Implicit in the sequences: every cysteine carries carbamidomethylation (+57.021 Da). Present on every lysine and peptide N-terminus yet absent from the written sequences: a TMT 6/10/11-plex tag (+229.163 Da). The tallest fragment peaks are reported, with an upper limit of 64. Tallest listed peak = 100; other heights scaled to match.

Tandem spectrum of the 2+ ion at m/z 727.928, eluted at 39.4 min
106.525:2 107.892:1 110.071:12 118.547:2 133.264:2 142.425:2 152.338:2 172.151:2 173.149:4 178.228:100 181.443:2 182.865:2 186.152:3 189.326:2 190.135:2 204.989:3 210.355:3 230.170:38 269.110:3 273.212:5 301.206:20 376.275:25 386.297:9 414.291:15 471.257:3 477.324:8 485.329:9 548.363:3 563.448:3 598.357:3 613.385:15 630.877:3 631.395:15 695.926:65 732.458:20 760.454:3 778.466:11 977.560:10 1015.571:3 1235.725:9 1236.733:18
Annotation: y(1) +K 376.275, y(2) +T 477.324, y(3) +A 548.363, b(1) +A 301.206, b(2) +I 414.291, b(3) +A 485.329, b(4) +Q 613.385, b(5) +F 760.454, y(4)-CH4SO 631.395, y(5)-CH4SO 778.466, y(7)-CH4SO 977.560, b(8)-CH4SO 1015.571, a(1) 273.212, a(2) 386.297, a(5) 732.458, precursor-CH4SO^2 695.926, intact tag 230.170
Match: AIAQFM[Oxidation]ATK
Assignment confidence: 99%
Elemental formula: C60[13C]8H113N13[15N]2O17S
Bonds covered: 8 of 8
Neutral mass: 1453.841 Da
Order not fixed by the main ion series: none

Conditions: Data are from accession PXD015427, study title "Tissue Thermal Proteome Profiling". Derived from Rattus norvegicus. Thermal proteome profiling is applied to tissues from animals dosed with the histone deacetylase inhibitor panobinostat, and to whole blood, to map proteome-wide thermal stability and organ-specific target and off-target engagement. Samples heated across a temperature range are multiplexed with TMT10 labels, so each run holds several temperature points. The sample was digested using trypsin. How were the spectra acquired? On Q Exactive, using HCD.